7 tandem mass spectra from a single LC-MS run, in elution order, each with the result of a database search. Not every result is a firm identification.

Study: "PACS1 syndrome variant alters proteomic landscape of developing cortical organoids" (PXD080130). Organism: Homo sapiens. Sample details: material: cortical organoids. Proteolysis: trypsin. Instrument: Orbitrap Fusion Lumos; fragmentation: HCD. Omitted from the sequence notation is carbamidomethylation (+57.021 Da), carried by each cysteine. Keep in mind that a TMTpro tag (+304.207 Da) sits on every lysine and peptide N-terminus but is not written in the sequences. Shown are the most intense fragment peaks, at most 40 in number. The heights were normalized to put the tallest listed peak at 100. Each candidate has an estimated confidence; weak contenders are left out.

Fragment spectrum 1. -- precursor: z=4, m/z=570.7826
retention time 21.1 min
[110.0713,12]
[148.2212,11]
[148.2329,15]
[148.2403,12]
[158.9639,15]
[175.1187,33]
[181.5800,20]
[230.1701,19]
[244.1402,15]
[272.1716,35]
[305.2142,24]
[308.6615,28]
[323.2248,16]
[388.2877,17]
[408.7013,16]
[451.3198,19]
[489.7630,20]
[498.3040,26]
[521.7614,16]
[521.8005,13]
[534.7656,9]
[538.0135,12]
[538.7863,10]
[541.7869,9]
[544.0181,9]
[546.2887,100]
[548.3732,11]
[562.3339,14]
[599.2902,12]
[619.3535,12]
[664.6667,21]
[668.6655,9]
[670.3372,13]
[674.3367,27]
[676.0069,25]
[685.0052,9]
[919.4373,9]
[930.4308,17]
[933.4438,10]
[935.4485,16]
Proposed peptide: EKEQNEAEERS[Phospho]SR
Match confidence: 50%
Lower-ranked matches: EKEQNEAEERSS[Phospho]R (prob. 45%)
Taxon: Homo sapiens
Interpreted peaks (top candidate):
ion	m/z
y1	175.12
y2-H2O	244.14
cleaved tag	305.21
y5-H3PO4^2	308.66
y7-H3PO4^2	408.70
b3^2	498.30
prec-H3PO4^4	546.29
b4^2	562.33
b5^2	619.35

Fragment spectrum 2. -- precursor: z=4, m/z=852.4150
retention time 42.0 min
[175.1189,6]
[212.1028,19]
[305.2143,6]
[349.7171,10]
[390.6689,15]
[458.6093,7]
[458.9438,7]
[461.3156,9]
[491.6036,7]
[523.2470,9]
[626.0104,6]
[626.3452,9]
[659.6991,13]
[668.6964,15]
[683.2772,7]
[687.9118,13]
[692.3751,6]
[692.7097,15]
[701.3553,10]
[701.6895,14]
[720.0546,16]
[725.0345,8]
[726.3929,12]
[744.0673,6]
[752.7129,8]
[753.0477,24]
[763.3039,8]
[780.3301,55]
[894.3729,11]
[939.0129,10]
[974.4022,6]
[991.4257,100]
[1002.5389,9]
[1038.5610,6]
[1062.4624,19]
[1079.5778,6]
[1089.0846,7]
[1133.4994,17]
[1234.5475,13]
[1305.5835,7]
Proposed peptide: RPAS[Phospho]QKDSGAASEQATAAPNPCSSSSR
Match confidence: 70%
Lower-ranked matches: RPASQKDSGAAS[Phospho]EQATAAPNPCSSSSR (prob. 10%); RPASQKDS[Phospho]GAASEQATAAPNPCSSSSR (prob. 10%)
Taxon: Homo sapiens
Interpreted peaks (top candidate):
ion	m/z
y1	175.12
internal PN	212.10
cleaved tag	305.21
b4-H3PO4^2	349.72
y7^2	390.67
b1	461.32
y5	523.25
y6	683.28
b14^3	701.36
b14^3 M+1	701.69
b15^3	725.03
y7-NH3	763.30
y7	780.33
y8	894.37
y9-NH3	974.40
y9	991.43
b14-H3PO4^2	1002.54
y10	1062.46
y11	1133.50
y12	1234.55
y13	1305.58

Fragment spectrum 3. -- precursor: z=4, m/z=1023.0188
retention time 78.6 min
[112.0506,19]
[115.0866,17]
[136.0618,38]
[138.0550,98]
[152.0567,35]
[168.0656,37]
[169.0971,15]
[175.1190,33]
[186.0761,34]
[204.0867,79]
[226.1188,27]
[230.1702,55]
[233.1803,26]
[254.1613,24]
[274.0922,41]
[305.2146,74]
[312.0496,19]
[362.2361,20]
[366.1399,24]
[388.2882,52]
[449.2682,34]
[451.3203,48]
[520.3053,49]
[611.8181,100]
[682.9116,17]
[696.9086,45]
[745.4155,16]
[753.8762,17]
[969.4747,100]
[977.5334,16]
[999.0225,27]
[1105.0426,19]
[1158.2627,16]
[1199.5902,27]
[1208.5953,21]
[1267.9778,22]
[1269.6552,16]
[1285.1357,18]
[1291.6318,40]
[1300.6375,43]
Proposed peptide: GSAPQSGAKPSPQPATWVEGASS[Phospho]PRPPSSGAGPGSR
Match confidence: 85%
Mass error: +2.4 ppm; Bond coverage: 8 of 35; Taxon: Homo sapiens
Interpreted peaks:
ion	m/z
y1	175.12
internal AGP	226.12
cleaved tag	305.21
b1	362.24
b2	449.27
b3	520.31
y13^2	611.82
b9^2	696.91
b5	745.42
y17-H3PO4^2	753.88
y11	969.47

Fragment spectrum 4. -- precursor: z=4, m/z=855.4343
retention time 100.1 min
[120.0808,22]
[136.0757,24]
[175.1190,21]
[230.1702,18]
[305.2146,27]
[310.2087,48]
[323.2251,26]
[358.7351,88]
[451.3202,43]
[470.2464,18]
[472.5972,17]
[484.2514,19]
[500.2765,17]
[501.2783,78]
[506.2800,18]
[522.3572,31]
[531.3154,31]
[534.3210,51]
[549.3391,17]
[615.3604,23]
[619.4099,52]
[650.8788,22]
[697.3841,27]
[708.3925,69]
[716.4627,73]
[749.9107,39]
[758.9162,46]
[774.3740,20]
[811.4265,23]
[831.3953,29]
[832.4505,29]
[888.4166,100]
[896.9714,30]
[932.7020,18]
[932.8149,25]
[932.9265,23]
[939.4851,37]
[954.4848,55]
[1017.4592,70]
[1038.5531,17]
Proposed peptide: TQYNQVPSEDFERTPQS[Phospho]PTLPPAK
Match confidence: 35%
Lower-ranked matches: TQYNQVPSEDFERT[Phospho]PQSPTLPPAK (prob. 30%); TQYNQVPS[Phospho]EDFERTPQSPTLPPAK (prob. 15%); TQYNQVPSEDFERTPQSPT[Phospho]LPPAK (prob. 10%)
Taxon: Homo sapiens
Interpreted peaks (top candidate):
ion	m/z
imm. F	120.08
imm. Y	136.08
cleaved tag	305.21
y3^2	310.21
y4^2	358.74
y1	451.32
internal ERTP	484.25
y2	522.36
b2	534.32
y3	619.41
b3	697.38
y4	716.46
b4	811.43
b5	939.49
b6	1038.55

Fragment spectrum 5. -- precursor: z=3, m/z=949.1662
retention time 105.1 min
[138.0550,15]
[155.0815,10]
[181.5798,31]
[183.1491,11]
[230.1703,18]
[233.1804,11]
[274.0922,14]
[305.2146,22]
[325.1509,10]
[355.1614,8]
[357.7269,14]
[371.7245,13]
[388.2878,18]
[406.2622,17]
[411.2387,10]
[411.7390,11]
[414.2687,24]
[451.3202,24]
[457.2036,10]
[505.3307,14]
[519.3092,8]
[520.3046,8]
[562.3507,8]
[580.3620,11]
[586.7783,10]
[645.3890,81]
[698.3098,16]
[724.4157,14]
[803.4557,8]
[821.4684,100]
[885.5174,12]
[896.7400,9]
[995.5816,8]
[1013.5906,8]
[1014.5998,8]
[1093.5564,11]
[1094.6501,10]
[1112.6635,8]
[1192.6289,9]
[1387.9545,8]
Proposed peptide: TVGT[Phospho]PIASVPGSTNTGTVPGSEK
Match confidence: 90%
Mass error: +0.0 ppm; Bond coverage: 7 of 22; Taxon: Homo sapiens
Interpreted peaks:
ion	m/z
internal PG	155.08
cleaved tag	305.21
b1	406.26
y5^2	411.24
y1	451.32
internal PGSTN	457.20
b2	505.33
b3	562.35
y2	580.36
b4-H3PO4	645.39
y4	724.42
y5-H2O	803.46
y5	821.47
b8-H3PO4	1013.59
b8-H3PO4 M+1	1014.60
b8-H2O	1093.56
b9-H3PO4	1112.66
b9-H2O	1192.63

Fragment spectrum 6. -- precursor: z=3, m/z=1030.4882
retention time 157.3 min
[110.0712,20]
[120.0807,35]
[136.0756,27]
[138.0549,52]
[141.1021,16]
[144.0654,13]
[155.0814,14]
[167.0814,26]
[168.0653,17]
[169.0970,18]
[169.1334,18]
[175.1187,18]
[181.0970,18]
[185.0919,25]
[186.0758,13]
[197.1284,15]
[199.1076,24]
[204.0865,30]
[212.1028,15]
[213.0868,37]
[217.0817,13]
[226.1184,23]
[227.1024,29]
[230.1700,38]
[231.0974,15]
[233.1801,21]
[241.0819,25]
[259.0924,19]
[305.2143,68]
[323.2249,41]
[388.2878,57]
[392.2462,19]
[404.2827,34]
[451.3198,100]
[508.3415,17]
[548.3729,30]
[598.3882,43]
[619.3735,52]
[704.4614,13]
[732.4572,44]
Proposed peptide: VTNIIS[Phospho]FDDEEDEQNSGDVFK
Match confidence: 65%
Lower-ranked matches: VTNIISFDDEEDEQNS[Phospho]GDVFK (prob. 25%)
Taxon: Homo sapiens
Interpreted peaks (top candidate):
ion	m/z
imm. F	120.08
cleaved tag	305.21
b1	404.28
y1	451.32
y2	598.39
b3	619.37
a4	704.46
b4	732.46

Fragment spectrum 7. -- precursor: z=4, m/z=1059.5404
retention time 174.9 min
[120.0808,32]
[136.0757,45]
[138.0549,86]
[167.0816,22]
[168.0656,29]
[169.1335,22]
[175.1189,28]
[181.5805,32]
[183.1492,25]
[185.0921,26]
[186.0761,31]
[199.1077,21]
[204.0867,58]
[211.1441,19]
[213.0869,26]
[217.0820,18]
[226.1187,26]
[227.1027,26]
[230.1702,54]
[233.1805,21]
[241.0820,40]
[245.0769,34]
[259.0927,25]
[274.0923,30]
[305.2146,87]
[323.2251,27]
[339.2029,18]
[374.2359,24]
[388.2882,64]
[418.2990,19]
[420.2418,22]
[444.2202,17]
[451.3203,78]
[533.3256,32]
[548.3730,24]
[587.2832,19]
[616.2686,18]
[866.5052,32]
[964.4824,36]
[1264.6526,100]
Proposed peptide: S[Phospho]PPLGGAPSPSSLSLPPSTGFPLQASGVPSPYLSSLASSR
Match confidence: 60%
Interpreted peaks:
ion	m/z
imm. F	120.08
imm. Y	136.08
y1	175.12
internal GAP	226.12
cleaved tag	305.21
internal PLQ	339.20
a1	444.22
internal PPSTGF	587.28
b7-H3PO4	866.51
b7	964.48
y12	1264.65